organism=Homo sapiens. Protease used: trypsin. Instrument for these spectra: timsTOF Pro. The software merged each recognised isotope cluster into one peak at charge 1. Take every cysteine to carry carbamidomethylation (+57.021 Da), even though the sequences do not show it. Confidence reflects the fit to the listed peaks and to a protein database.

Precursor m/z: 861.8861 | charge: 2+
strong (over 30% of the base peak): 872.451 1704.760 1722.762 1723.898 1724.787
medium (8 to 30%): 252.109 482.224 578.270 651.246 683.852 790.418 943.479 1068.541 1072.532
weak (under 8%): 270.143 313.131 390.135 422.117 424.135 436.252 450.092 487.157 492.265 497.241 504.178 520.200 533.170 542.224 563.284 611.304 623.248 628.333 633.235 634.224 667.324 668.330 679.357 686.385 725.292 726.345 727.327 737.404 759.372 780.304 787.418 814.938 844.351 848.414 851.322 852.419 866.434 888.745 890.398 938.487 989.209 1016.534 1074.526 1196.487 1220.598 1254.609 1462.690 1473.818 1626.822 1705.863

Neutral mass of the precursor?
The calculation (m/z − 1.00728) × 2 returns 1721.758 Da.

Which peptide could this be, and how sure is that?
EMENFEAPFHCLAK
Conf.: firm, 99%

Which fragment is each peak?
390.14 is b(3), 482.22 is int HCLA, 487.16 is b(4)-NH3, 504.18 is b(4), 542.22 is int PFHC, 611.30 is y(5)-NH3, 628.33 is y(5), 633.24 is b(5)-H2O, 634.22 is b(5)-NH3, 651.25 is b(5), 667.32 is y(11)²⁺, 726.35 is int PFHCLA, 780.30 is b(6), 851.32 is b(7), 872.45 is y(7), 943.48 is y(8), 1072.53 is y(9), 1462.69 is y(12), 1722.76 is p

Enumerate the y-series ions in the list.
y5, y7, y8, y9, y11 and y12.